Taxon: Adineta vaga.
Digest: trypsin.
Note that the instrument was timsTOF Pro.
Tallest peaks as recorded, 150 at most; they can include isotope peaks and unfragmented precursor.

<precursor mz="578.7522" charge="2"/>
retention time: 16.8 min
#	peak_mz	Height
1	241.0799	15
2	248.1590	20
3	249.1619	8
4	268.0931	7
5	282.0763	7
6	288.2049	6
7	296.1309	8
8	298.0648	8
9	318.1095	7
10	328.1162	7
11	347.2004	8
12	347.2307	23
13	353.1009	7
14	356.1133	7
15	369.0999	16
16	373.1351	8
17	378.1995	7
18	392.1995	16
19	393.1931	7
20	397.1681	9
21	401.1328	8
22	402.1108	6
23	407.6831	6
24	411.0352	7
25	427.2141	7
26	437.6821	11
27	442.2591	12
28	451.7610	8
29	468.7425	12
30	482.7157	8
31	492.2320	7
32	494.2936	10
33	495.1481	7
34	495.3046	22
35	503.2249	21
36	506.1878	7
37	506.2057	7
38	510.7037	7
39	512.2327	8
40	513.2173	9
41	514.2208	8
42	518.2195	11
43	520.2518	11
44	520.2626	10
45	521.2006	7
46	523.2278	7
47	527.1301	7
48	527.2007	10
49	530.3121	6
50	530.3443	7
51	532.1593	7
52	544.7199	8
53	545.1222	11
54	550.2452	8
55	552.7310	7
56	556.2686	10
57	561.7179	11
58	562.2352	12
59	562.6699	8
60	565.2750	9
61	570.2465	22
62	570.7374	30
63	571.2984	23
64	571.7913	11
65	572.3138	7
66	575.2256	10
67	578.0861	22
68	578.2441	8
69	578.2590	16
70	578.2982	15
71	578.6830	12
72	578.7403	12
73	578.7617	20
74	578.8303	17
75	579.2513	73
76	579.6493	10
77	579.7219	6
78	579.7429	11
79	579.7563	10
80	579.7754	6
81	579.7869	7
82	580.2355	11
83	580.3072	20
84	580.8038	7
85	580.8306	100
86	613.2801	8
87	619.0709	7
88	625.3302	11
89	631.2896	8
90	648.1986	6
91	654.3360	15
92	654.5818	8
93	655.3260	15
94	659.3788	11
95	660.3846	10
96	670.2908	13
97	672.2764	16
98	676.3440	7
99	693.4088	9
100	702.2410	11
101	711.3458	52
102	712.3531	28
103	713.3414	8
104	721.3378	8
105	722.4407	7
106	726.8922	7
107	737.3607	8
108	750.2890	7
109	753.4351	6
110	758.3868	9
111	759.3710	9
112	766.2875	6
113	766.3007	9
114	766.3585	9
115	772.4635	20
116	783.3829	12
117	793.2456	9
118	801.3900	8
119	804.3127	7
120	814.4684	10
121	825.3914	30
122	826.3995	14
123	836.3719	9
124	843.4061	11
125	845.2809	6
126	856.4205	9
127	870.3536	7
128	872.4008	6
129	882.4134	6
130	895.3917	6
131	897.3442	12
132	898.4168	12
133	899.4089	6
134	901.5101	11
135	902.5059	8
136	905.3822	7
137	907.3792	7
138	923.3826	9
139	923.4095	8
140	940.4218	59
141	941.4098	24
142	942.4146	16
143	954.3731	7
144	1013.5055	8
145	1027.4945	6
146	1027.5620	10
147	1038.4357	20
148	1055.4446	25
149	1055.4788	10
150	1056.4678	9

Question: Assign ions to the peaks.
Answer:
248.1590 y2
249.1619 y2 iso1
347.2307 y3
494.2936 y4
570.2465 p-NH3++
654.3360 y5
711.3458 y6
712.3531 y6 iso1
793.2456 b7-NH3
825.3914 y7
826.3995 y7 iso1
923.3826 y8-NH3
940.4218 y8
1038.4357 y9-NH3
1055.4446 y9

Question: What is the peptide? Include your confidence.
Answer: TDDNGC(cam)FVTK
Certainty: near certain

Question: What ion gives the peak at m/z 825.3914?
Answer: That peak, m/z 825.3914, is y7: the last 7 residues (NGCFVTK), charge 1+.

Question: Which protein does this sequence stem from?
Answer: Uncharacterized protein (XAT740_LOCUS32058, A0A815I605, Adineta ricciae), residues 171 to 180 (shared; other genes: 5).